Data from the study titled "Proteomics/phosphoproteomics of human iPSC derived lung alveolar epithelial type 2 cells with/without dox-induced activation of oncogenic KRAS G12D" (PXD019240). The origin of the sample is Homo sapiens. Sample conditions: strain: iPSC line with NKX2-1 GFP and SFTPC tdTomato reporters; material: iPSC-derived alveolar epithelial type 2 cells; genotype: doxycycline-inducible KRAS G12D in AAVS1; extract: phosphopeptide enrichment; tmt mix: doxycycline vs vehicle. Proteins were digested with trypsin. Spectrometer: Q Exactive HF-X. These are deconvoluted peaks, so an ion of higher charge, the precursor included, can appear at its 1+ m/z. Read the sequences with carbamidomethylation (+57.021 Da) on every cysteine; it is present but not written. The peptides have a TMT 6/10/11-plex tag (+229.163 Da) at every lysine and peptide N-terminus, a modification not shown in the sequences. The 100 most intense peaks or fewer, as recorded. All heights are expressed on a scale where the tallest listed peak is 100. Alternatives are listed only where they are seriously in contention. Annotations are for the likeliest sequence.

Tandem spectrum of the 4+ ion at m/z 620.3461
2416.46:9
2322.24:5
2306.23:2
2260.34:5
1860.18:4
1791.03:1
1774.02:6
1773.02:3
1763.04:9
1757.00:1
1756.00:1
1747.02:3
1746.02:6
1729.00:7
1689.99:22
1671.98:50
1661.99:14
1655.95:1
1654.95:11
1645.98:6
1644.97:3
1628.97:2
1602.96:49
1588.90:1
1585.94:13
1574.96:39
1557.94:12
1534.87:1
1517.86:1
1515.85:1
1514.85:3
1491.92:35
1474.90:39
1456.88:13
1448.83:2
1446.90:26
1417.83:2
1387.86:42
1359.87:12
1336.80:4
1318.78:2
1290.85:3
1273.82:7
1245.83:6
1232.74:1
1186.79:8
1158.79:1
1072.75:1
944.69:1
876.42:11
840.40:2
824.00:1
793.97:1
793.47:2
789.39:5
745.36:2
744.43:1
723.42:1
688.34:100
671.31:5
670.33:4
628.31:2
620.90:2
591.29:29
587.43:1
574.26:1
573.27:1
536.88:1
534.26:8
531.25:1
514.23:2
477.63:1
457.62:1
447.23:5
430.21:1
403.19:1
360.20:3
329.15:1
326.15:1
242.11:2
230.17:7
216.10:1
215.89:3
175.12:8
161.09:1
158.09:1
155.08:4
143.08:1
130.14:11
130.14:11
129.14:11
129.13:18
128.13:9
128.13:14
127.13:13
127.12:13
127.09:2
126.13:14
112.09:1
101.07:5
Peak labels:
175.12	y(1) +R
360.20	y(3) +GQ
447.23	y(4) +S
534.26	y(5) +S
591.29	y(6) +G
688.34	y(7) +P
789.39	y(8) +T
876.42	y(9) +S
587.43	b(1) +K
944.69	b(2) +K
1072.75	b(3) +Q
536.88	b(3)++
1186.79	b(4) +N
1273.82	b(5) +S
1387.86	b(6) +N
1474.90	b(7) +S
1602.96	b(8) +Q
1689.99	b(9) +S
1791.03	b(10) +T
158.09	y(1)-NH3
430.21	y(4)-NH3
573.27	y(6)-H2O
574.26	y(6)-NH3
670.33	y(7)-H2O
671.31	y(7)-NH3
1456.88	b(7)-H2O
1585.94	b(8)-NH3
793.47	b(8)-NH3++
1671.98	b(9)-H2O
1773.02	b(10)-H2O
1774.02	b(10)-NH3
1158.79	a(4)
1245.83	a(5)
1359.87	a(6)
1446.90	a(7)
1574.96	a(8)
1661.99	a(9)
1763.04	a(10)
127.09	internal-PG-CO
155.08	internal-PG
216.10	internal-SQ
242.11	internal-PGS
329.15	internal-PGSS
514.23	internal-PGSSGQ
101.07	imm. Q
112.09	imm. R-NH3
230.17	cleaved tag
126.13	reporter ion
127.12	reporter ion
127.13	reporter ion
128.13	reporter ion
128.13	reporter ion
129.13	reporter ion
129.14	reporter ion
130.14	reporter ion
130.14	reporter ion
Interpretation: KKQNSNSQSTPGSSGQR
Confidence: 99%
Other contenders: none in contention
Mods: only the fixed ones
Calculated monoisotopic mass: 2477.3555 Da
Precursor error: -0.1 ppm
Intensity explained: 82%
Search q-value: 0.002
Observed mass: 2477.355 Da